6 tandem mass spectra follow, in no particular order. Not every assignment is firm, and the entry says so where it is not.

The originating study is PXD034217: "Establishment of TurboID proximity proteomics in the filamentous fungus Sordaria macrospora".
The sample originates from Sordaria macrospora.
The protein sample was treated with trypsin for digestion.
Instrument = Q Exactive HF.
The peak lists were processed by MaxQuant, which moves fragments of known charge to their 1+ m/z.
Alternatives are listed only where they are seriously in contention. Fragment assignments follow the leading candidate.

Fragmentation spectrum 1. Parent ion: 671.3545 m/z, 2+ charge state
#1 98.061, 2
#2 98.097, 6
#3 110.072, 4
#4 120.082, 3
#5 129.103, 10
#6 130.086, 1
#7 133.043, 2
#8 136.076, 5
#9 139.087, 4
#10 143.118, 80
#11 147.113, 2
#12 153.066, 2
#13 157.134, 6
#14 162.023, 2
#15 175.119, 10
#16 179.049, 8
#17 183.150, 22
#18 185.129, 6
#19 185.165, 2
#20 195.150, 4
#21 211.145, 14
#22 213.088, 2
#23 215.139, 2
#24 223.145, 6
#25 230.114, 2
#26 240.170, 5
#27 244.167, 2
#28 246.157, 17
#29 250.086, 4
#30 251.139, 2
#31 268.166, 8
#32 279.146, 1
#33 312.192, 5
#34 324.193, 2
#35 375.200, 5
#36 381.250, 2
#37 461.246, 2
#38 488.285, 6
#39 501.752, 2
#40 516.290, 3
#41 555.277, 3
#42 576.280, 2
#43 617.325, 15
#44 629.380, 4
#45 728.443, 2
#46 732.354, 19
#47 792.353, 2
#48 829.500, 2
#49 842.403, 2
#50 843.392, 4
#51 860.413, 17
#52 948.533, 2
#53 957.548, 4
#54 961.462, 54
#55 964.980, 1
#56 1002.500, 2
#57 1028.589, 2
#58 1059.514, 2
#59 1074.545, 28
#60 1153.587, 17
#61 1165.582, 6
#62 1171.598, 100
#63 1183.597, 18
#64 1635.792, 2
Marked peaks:
175.119 → y1
246.157 → y2
375.200 → y3
488.285 → y4
617.325 → y5
732.354 → y6
860.413 → y7
961.462 → y8
1074.545 → y9
1171.598 → y10
268.166 → b2
381.250 → b3
842.403 → y7-H2O
843.392 → y7-NH3
1153.587 → y10-H2O
143.118 → a1
240.170 → a2
183.150 → int(PL-CO)
211.145 → int(PL)
215.139 → int(LT)
230.114 → int(TQ)
312.192 → int(PLT)
555.277 → int(PLTQD)
Putative peptide: [Carbamidomethyl]-LPLTQDEIEAR, 0.85; something else, 0.15
Modified residues: carbamidomethylation on the N-terminus
Residues whose order the peaks leave open: none

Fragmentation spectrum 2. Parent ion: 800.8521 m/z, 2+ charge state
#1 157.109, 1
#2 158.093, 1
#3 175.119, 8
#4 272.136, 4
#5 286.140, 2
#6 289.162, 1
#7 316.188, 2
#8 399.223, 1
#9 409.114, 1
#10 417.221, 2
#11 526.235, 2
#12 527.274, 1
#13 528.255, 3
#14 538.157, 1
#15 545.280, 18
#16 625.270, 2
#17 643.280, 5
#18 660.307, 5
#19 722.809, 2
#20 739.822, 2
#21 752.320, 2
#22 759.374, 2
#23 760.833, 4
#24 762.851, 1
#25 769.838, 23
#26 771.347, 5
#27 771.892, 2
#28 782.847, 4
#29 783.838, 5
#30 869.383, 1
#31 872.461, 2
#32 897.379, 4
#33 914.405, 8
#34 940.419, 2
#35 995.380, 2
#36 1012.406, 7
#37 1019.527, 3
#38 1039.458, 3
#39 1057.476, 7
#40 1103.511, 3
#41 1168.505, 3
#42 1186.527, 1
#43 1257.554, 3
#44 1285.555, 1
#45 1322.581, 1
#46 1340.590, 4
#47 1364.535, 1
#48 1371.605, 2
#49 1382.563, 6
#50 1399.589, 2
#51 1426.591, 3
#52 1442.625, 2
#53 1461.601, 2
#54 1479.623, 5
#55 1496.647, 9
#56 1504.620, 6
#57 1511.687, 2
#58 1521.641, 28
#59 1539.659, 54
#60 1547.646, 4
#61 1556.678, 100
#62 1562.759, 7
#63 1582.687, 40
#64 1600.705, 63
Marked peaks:
175.119 → y1
289.162 → y2
417.221 → y3
545.280 → y4
660.307 → y5
759.374 → y6
872.461 → y7
1019.527 → y8
1186.527 → y9
1257.554 → y10
1426.591 → b13
157.109 → y1-H2O
272.136 → y2-NH3
528.255 → y4-NH3
643.280 → y5-NH3
1168.505 → y9-H2O
1340.590 → y11-H2O
158.093 → a2
1600.705 → precursor
Putative peptide: NAGTAEFLVDQQNR and a calcium ion in place of two protons (+37.947 Da), position not fixed by the fragments, 0.40; something else, 0.60

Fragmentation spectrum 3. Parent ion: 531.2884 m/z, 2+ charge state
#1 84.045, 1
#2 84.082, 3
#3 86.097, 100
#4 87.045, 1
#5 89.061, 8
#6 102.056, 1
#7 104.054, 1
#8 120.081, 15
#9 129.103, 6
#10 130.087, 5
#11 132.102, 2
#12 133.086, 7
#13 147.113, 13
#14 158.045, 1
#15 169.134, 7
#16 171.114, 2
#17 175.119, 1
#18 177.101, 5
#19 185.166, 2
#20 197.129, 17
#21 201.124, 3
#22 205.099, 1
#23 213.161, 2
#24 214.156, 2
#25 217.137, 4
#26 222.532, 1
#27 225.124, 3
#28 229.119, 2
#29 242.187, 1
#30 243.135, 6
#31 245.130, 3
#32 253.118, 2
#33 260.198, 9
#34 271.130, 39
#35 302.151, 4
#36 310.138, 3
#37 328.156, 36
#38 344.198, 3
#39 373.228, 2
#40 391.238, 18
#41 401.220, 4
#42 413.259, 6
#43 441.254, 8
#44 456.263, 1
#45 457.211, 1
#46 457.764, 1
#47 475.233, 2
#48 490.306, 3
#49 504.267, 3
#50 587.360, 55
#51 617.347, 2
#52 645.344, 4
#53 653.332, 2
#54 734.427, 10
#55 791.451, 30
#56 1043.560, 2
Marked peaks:
147.113 → y1
260.198 → y2
391.238 → y3
490.306 → y4
587.360 → y5
734.427 → y6
791.451 → y7
158.045 → b1
271.130 → b2
129.103 → y1-H2O
130.087 → y1-NH3
242.187 → y2-H2O
373.228 → y3-H2O
253.118 → b2-H2O
310.138 → b3-H2O
457.211 → b4-H2O
653.332 → b6-H2O
243.135 → a2
169.134 → int(PV-CO)
171.114 → int(IG)
177.101 → int(GF-CO)
197.129 → int(PV)
205.099 → int(GF)
245.130 → int(FP)
302.151 → int(GFP)
344.198 → int(FPV)
401.220 → int(GFPV)
441.254 → int(PVMI)
84.045 → imm. E-H2O
84.082 → imm. K-NH3
86.097 → imm. L/I
102.056 → imm. E
104.054 → imm. M
120.081 → imm. F
Putative peptide: [Formyl]-EIGFPVMIK, 0.90
Modified residues: formylation on the N-terminus
Residues whose order the peaks leave open: none

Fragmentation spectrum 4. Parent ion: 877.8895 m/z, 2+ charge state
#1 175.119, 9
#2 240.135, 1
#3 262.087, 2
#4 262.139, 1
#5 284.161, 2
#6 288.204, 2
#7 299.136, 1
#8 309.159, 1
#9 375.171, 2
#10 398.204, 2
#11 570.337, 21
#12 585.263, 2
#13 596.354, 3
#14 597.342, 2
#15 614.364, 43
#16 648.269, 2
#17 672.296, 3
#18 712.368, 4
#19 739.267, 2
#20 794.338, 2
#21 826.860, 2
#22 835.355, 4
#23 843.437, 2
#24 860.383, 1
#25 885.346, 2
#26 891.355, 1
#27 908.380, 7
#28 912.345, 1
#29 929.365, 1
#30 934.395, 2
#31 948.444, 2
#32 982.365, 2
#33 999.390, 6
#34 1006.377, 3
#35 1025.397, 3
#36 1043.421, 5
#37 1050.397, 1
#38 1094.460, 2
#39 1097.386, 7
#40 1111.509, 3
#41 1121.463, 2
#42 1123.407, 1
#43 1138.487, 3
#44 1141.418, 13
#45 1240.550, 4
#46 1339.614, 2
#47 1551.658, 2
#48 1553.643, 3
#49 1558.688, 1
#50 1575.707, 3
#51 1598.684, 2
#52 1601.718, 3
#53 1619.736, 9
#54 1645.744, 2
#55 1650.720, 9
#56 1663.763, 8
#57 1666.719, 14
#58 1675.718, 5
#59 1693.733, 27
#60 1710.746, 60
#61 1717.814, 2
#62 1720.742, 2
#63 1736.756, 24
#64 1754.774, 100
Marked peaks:
175.119 → y1
288.204 → y2
614.364 → y5
843.437 → y7
262.087 → b2
375.171 → b3
912.345 → b7
1141.418 → b9
596.354 → y5-H2O
597.342 → y5-NH3
712.368 → y6-NH3
1123.407 → b9-H2O
1754.774 → precursor
Putative peptide: TC[Carbamidomethyl]LLEQENDPTQLR with a calcium ion in place of two protons (+37.947 Da) (unlocalised), 0.40; something else, 0.60

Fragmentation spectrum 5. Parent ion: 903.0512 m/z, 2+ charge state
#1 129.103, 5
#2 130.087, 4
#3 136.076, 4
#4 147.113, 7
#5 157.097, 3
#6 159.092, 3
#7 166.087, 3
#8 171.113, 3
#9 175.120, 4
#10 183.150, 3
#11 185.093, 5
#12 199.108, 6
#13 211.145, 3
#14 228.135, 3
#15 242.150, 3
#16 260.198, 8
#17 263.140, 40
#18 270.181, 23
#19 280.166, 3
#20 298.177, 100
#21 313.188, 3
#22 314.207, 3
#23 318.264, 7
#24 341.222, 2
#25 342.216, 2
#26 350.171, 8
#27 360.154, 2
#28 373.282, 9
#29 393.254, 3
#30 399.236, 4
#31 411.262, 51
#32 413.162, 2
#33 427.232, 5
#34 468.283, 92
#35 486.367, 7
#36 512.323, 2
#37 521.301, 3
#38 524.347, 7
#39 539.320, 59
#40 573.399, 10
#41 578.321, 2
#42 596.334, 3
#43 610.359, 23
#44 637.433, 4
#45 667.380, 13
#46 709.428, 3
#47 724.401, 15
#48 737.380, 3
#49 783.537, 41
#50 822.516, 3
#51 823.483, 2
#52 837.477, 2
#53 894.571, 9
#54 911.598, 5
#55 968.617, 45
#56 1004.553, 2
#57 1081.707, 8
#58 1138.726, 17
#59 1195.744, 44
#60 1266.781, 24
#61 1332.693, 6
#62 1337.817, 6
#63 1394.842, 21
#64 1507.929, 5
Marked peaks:
147.113 → y1
260.198 → y2
373.282 → y3
486.367 → y4
573.399 → y5
783.537 → y7
911.598 → y8
968.617 → y9
1081.707 → y10
1138.726 → y11
1195.744 → y12
1266.781 → y13
1337.817 → y14
1394.842 → y15
1507.929 → y16
199.108 → b2
298.177 → b3
411.262 → b4
468.283 → b5
539.320 → b6
610.359 → b7
667.380 → b8
724.401 → b9
129.103 → y1-H2O
130.087 → y1-NH3
894.571 → y8-NH3
280.166 → b3-H2O
393.254 → b4-H2O
1004.553 → b12-H2O
171.113 → a2
270.181 → a3
183.150 → int(PL-CO)
211.145 → int(PL)
228.135 → int(GGI)
242.150 → int(LGA)
313.188 → int(LGAA)
314.207 → int(LSL)
341.222 → int(AVLG)
524.347 → int(PLSLL)
637.433 → int(PLSLLL)
Putative peptide: [Formyl]-VAVLGAAGGIGQPLSLLLK, 0.90
Modified residues: formylation on the N-terminus
Residues whose order the peaks leave open: V1-A2, P13-L14

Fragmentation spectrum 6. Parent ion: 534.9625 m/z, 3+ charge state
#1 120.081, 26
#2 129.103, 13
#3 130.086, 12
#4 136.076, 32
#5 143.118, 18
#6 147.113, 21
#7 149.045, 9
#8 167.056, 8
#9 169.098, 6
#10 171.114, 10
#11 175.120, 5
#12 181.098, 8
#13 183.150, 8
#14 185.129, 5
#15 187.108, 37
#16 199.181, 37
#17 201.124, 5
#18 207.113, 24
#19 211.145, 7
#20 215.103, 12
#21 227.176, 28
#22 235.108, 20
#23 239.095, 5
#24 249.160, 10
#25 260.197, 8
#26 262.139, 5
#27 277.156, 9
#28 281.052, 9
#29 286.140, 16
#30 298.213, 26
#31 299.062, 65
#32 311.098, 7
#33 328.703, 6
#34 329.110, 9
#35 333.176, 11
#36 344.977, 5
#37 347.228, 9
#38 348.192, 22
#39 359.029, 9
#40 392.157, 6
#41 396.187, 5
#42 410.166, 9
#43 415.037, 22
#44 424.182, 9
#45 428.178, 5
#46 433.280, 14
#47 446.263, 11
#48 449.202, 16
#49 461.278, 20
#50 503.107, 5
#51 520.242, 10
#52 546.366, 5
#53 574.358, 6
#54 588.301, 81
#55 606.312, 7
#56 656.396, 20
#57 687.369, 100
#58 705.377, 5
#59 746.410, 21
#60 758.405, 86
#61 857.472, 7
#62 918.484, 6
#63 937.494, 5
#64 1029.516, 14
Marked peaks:
147.113 → y1
260.197 → y2
347.228 → y3
588.301 → y6
687.369 → y7
758.405 → y8
857.472 → y9
1029.516 → y11
227.176 → b2
298.213 → b3
461.278 → b4
574.358 → b5
746.410 → b7
129.103 → y1-H2O
130.086 → y1-NH3
286.140 → y6-NH3^2
199.181 → a2
433.280 → a4
546.366 → a5
143.118 → int(LG-CO)
171.114 → int(LG)
185.129 → int(LA)
187.108 → int(DV-CO)
201.124 → int(SI)
207.113 → int(AY-CO)
215.103 → int(DV)
235.108 → int(AY)
249.160 → int(YL-CO)
277.156 → int(YL)
329.110 → int(N[Ammonia-loss]GSS)
348.192 → int(LAY)
449.202 → int(YLGD)
136.076 → imm. Y
Putative peptide: LLAYLGDVAVN[Ammonia-loss]GSSIK, 0.70; something else, 0.30